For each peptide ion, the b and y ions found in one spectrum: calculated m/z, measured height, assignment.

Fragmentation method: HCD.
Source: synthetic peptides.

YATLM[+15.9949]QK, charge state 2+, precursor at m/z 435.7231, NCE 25
147.113/7.0 y1,235.108/41.0 b2,
275.171/3.0 y2,318.673/6.0 y5(2+),
336.155/2.0 b3,422.207/14.0 y3,
535.291/16.0 y4,636.339/100.0 y5,
707.376/37.0 y6

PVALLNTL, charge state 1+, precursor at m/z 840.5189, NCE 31
197.128/24.0 b2,233.150/7.0 y2,
268.166/100.0 b3,347.193/6.0 y3,
381.250/86.0 b4,494.334/29.0 b5,
608.377/9.0 b6

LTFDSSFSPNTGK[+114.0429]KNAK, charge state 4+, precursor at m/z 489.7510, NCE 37
147.113/20.0 y1,215.139/25.0 b2,
218.150/13.0 y2,332.193/14.0 y3,
357.868/8.0 y9(3+),362.207/2.0 b3,
380.227/3.0 y6(2+),430.751/15.0 y7(2+),
460.288/15.0 y4,477.234/11.0 b4,
487.773/24.0 y8(2+),536.299/100.0 y9(2+),
564.266/4.0 b5,579.815/46.0 y10(2+),
651.298/2.0 b6,653.349/5.0 y11(2+),
702.426/7.0 y5,740.381/6.0 y13(2+),
759.447/25.0 y6,797.895/2.0 y14(2+),
860.495/30.0 y7,974.538/21.0 y8,
1071.591/15.0 y9,1158.623/3.0 y10

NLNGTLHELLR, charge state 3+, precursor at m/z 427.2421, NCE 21
175.119/2.0 y1,228.134/14.0 b2,
288.203/2.0 y2,334.198/5.0 y5(2+),
390.740/4.0 y6(2+),401.287/2.0 y3,
441.264/4.0 y7(2+),469.775/21.0 y8(2+),
526.796/100.0 y9(2+),530.330/6.0 y4,
583.338/13.0 y10(2+),667.389/7.0 y5,
780.473/3.0 y6

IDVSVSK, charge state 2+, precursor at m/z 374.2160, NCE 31
147.113/25.0 y1,229.118/35.0 b2,
234.145/100.0 y2,328.187/2.0 b3,
333.213/42.0 y3,420.245/61.0 y4,
519.314/45.0 y5,634.341/79.0 y6

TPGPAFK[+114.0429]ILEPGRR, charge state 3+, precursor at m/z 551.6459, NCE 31
175.119/4.0 y1,199.108/10.0 b2,
243.151/11.0 y4(2+),256.129/4.0 b3,
420.756/2.0 y7(2+),485.294/10.0 y4,
541.825/6.0 y8(2+),614.337/2.0 y5,
615.359/16.0 y9(2+),650.878/16.0 y10(2+),
699.404/43.0 y11(2+),727.915/100.0 y12(2+),
776.441/19.0 y13(2+)

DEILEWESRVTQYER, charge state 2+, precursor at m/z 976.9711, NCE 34
175.119/100.0 y1,245.077/90.0 b2,
358.161/80.0 b3,471.245/20.0 b4,
519.770/50.0 y8(2+),600.288/10.0 b5,
677.331/60.0 y10(2+),696.331/10.0 y5,
795.400/10.0 y6,854.936/30.0 y13(2+),
919.458/70.0 y14(2+)

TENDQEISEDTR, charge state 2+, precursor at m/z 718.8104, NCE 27
175.119/4.0 y1,231.098/47.0 b2,
276.167/38.0 y2,345.140/9.0 b3,
391.194/13.0 y3,460.167/16.0 b4,
489.230/3.0 y8(2+),520.236/14.0 y4,
588.226/7.0 b5,603.765/12.0 y10(2+),
607.268/100.0 y5,668.287/2.0 y11(2+),
717.269/15.0 b6,720.352/60.0 y6,
830.353/6.0 b7,849.395/48.0 y7,
977.453/25.0 y8,1092.480/22.0 y9,
1161.454/2.0 b10,1206.523/44.0 y10,
1335.566/1.0 y11

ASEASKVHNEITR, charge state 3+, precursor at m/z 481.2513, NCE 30
159.076/23.0 b2,175.119/7.0 y1,
276.167/5.0 y2,288.119/8.0 b3,
385.201/12.0 y6(2+),389.251/9.0 y3,
405.709/1.0 b8(2+),434.735/10.0 y7(2+),
462.730/2.0 b9(2+),498.783/14.0 y8(2+),
518.293/11.0 y4,527.252/3.0 b10(2+),
542.299/48.0 y9(2+),577.817/100.0 y10(2+),
632.336/31.0 y5,642.339/61.0 y11(2+),
685.855/50.0 y12(2+),769.395/43.0 y6,
868.464/22.0 y7,996.559/3.0 y8,
1083.591/2.0 y9

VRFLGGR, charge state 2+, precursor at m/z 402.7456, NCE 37
175.119/28.0 y1,232.140/3.0 y2,
256.177/31.0 b2,289.162/32.0 y3,
353.211/15.0 y6(2+),402.246/45.0 y4,
403.245/100.0 b3,516.329/9.0 b4,
549.314/97.0 y5,573.351/11.0 b5,
630.372/12.0 b6

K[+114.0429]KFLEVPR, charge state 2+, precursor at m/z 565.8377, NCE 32
175.119/5.0 y1,272.172/15.0 y2,
371.240/38.0 y3,444.769/6.0 y7(2+),
500.283/17.0 y4,518.309/8.0 b3,
613.367/26.0 y5,631.393/5.0 b4,
760.435/100.0 y6,859.504/8.0 b6,
888.530/21.0 y7

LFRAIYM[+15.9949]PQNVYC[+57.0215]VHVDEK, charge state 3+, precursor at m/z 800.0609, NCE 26
147.113/9.0 y1,276.155/31.0 y2,
314.158/2.0 y5(2+),382.726/2.0 b6(2+),
391.182/19.0 y3,417.261/4.0 b3,
456.244/22.0 b7(2+),488.298/3.0 b4,
490.251/14.0 y4,525.240/15.0 y8(2+),
568.800/14.0 b9(2+),574.774/2.0 y9(2+),
601.382/19.0 b5,625.821/36.0 b10(2+),
627.310/22.0 y5,631.795/7.0 y10(2+),
675.355/59.0 b11(2+),726.378/14.0 y6,
744.351/58.0 y12(2+),756.887/4.0 b12(2+),
764.445/23.0 b6,817.869/6.0 y13(2+),
886.409/34.0 y7,911.481/100.0 b7,
954.966/14.0 b15(2+),1004.500/12.0 b16(2+),
1049.472/85.0 y8,1062.014/40.0 b17(2+),
1126.535/7.0 b18(2+),1136.592/10.0 b9,
1148.541/20.0 y9,1250.635/6.0 b10,
1262.583/35.0 y10,1349.703/7.0 b11,
1487.695/6.0 y12